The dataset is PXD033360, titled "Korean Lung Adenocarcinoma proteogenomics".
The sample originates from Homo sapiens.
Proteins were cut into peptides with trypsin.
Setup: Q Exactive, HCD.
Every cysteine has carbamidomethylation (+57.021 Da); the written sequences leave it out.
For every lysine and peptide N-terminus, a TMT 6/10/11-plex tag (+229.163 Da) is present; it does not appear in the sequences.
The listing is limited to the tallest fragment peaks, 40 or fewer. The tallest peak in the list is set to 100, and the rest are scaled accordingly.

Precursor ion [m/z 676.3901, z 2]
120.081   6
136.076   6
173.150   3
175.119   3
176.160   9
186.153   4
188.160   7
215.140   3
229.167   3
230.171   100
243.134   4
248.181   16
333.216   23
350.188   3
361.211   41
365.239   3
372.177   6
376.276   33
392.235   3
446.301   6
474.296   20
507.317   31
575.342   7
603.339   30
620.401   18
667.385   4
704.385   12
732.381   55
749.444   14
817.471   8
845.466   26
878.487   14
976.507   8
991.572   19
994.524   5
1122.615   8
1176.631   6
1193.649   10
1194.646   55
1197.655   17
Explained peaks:
m/z 376.276: y1
m/z 507.317: y2
m/z 620.401: y3
m/z 749.444: y4
m/z 878.487: y5
m/z 991.572: y6
m/z 361.211: b1
m/z 474.296: b2
m/z 603.339: b3
m/z 732.381: b4
m/z 845.466: b5
m/z 976.507: b6
m/z 333.216: a1
m/z 446.301: a2
m/z 575.342: a3
m/z 704.385: a4
m/z 817.471: a5
m/z 667.385: prec-H2O^2+
m/z 215.140: LE-CO internal
m/z 243.134: LE internal
m/z 372.177: LEE internal
m/z 230.171: cleaved tag
Top candidate: MLEEIMK - almost certain, 99%
Modifications: only the fixed ones
Error: -0.0 ppm
Explained intensity: 74%
Bonds covered: 6 of 6
From protein: Fibrinogen gamma chain (FGG, P02679)
Protein's organism: Homo sapiens
Residues the ladder does not order: none